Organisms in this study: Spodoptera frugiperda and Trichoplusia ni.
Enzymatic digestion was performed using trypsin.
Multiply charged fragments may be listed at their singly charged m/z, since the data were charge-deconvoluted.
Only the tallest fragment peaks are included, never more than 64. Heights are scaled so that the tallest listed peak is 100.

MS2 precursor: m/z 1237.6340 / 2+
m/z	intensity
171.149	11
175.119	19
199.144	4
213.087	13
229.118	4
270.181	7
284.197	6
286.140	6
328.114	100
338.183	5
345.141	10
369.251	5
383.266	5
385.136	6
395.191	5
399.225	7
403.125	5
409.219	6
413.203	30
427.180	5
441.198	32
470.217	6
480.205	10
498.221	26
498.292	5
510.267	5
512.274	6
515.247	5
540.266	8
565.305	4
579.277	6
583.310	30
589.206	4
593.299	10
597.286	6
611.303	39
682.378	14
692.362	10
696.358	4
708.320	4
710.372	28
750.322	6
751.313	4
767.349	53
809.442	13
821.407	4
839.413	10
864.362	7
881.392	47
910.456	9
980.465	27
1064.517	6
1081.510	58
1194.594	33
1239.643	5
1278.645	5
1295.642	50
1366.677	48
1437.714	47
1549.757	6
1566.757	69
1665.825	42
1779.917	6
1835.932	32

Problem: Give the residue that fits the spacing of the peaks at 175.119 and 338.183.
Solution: The gap is 163.064, which matches tyrosine (Y), residue mass 163.063.

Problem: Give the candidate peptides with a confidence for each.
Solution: VVPDDIGLVEAATLTVNPC[Carbamidomethyl]TAYR
Est. probability: 0.99

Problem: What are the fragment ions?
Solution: 175.119 = y1 +R, 338.183 = y2 +Y, 409.219 = y3 +A, 510.267 = y4 +T, 767.349 = y6 +PC[Carbamidomethyl], 881.392 = y7 +N, 980.465 = y8 +V, 1081.510 = y9 +T, 1194.594 = y10 +L, 1295.642 = y11 +T, 1366.677 = y12 +A, 1437.714 = y13 +A, 1566.757 = y14 +E, 1665.825 = y15 +V, 1835.932 = y17 +GL, 199.144 = b2 +VV, 696.358 = b7, 809.442 = b8 +L, 750.322 = y6-NH3, 864.362 = y7-NH3, 171.149 = a2, 213.087 = PD internal, 229.118 = DI internal, 270.181 = GLV internal, 284.197 = IGL internal, 286.140 = DIG internal, 328.114 = PDD internal, 383.266 = IGLV internal, 399.225 = DIGL internal, 427.180 = VPDD internal, 441.198 = PDDI internal, 498.221 = PDDIG internal, 611.303 = PDDIGL internal

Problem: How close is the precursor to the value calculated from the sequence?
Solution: The mass error is +0.5 ppm, as the calculated m/z is 1237.6334.